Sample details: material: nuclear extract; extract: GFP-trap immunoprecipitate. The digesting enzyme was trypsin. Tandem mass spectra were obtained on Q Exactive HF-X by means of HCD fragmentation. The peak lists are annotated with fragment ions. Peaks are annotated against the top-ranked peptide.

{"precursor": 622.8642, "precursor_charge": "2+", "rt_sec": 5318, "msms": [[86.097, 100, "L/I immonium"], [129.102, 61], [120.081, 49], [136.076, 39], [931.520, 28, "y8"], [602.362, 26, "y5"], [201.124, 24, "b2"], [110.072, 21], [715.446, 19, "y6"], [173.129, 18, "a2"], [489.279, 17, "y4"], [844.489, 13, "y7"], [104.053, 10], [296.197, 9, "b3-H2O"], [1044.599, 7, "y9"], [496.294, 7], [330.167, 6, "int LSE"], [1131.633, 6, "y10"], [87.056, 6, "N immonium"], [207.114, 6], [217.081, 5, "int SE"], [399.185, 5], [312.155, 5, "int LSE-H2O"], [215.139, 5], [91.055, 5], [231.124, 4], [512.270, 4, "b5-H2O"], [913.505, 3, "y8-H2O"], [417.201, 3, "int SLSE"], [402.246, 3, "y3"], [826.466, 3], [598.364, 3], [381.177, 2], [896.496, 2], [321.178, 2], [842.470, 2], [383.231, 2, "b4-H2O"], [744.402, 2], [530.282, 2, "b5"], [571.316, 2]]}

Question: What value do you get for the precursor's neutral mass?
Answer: Using (m/z − 1.00728) × 2, the mass is 1243.714 Da.

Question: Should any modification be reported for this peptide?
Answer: No.

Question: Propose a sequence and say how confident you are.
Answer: LSLSEILSNIR, confident

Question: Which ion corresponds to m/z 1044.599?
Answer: The m/z 1044.599 peak is y9, meaning the last 9 residues (LSEILSNIR), charge 1+.

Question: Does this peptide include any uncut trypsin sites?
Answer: No site was missed.

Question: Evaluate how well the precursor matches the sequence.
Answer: Compared with the calculated m/z (622.8641), the error amounts to +0.2 ppm.

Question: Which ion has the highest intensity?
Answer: That's L/I immonium at m/z 86.097, in other words the immonium ion of leucine or isoleucine.